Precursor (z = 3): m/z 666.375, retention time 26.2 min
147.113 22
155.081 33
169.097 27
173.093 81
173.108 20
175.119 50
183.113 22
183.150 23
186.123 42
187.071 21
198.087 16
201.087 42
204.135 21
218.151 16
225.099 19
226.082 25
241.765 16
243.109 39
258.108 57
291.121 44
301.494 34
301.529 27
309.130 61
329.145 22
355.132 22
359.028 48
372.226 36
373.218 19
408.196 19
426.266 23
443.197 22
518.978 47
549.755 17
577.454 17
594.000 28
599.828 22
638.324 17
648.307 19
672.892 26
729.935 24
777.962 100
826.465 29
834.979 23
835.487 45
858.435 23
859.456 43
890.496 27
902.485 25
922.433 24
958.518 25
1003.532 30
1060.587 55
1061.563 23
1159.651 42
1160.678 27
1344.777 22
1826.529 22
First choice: AEQNPLK(cam)VHNLRPAPGAK (confidence 90%)
Molecular formula: C87H145N29O25 | Monoisotopic mass: 1996.0966 Da | Share of listed intensity explained: 34% | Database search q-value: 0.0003
Ions assigned:
y1	147.113
a2	173.093
b2	201.087
y2	218.151
b3	329.145
y4	372.226
b4	443.197
y12^2	672.892
y14^2	777.962
y15-NH3^2	826.465
y15^2	834.979
y15^2 13C	835.487
b16^2	890.496
y10	1060.587
y11	1159.651
y12	1344.777

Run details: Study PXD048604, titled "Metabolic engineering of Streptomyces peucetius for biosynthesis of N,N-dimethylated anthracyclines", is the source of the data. The sample originates from Streptomyces peucetius subsp. caesius. The protein sample was treated with trypsin for digestion. The spectra come from Q Exactive HF, and fragmentation was by HCD.